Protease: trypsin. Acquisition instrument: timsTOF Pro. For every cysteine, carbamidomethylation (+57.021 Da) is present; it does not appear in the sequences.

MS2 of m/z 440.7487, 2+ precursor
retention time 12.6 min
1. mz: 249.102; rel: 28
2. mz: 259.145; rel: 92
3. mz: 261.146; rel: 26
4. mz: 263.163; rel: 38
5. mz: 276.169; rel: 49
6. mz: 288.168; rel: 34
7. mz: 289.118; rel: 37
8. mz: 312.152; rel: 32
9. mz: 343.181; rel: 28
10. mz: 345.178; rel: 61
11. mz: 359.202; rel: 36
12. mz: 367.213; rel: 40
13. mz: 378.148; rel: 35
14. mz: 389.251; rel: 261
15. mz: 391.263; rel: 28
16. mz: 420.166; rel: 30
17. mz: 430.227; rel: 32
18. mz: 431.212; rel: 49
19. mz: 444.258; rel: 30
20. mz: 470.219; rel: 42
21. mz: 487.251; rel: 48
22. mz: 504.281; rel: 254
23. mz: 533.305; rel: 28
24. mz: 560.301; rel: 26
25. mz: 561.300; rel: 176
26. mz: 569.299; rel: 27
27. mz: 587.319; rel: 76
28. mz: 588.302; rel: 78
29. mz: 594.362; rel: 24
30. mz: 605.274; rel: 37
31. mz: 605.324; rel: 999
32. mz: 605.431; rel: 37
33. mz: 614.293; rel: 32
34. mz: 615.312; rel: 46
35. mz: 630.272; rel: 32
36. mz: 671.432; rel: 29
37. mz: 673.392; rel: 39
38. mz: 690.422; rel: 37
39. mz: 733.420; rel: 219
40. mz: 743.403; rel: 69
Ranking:
1. FKTDLTR (confident)
PTMs: none
Elemental formula: C39H65N11O12
Theoretical neutral mass: 879.4814 Da
Intensity explained: 68%
Bonds covered: 5 of 6
Source protein: Pentraxin family member (LOC116049527, A0A8D0CY19)
Residues: 55-61
Precursor neutral mass: 879.483 Da
Order taken from the database: T6-R7
Assigned peaks: 259.145 [b2-NH3], 276.169 [b2], 345.178 [b6-NH3^2+], 359.202 [b3-H2O], 367.213 [y6^2+], 389.251 [y3], 431.212 [int TDLT], 487.251 [y4-NH3], 504.281 [y4], 587.319 [b5-H2O], 588.302 [b5-NH3], 605.324 [b5], 733.420 [y6]